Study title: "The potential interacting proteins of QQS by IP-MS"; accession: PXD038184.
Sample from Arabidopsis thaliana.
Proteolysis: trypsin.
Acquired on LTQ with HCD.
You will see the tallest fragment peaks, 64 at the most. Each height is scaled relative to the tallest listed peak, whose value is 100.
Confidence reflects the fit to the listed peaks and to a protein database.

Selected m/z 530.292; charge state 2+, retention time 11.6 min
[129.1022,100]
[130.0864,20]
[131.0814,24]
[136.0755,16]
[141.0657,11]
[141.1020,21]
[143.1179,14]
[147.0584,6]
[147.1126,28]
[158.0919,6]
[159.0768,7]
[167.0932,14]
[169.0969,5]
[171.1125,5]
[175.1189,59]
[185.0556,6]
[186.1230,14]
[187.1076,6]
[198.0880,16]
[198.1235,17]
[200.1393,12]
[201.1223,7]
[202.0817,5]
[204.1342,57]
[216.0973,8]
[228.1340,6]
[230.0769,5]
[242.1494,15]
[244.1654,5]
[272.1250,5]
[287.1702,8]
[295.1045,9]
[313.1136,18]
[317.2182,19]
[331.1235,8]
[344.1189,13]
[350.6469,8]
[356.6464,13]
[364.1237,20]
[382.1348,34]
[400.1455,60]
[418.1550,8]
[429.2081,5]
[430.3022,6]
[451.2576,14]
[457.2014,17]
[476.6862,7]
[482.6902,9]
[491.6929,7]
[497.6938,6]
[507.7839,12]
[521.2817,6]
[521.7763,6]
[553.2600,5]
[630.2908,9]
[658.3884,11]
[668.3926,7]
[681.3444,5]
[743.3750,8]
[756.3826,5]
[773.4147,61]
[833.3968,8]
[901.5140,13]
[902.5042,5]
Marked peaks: y1+ +K (147.11), y2+ +G (204.13), y3+ +L (317.22), y4+ +L (430.30), y6+ +NN (658.39), y7+ +D (773.41), y8+ +K (901.51), y8++ (451.26), b1+ +[Carbamidomethyl]-T (159.08), b2+ +K (287.17), b5+ +DNN (630.29), b6+ +L (743.38), y1-H2O+ (129.10), y1-NH3+ (130.09), y2-H2O+ (186.12), y2-NH3+ (187.11), y7-NH3+ (756.38), a1+ (131.08), p-H2O++ (521.28), p-NH3++ (521.78), internal-DNN (344.12), internal-DNNL (457.20)
Suggested sequence: [Carbamidomethyl]-TKDNNLLGK (85%)
PTMs: carbamidomethylation on the N-terminus
Backbone bonds with an ion: 7 of 8
Precursor neutral mass: 1058.569 Da
Residues whose order the peaks leave open: none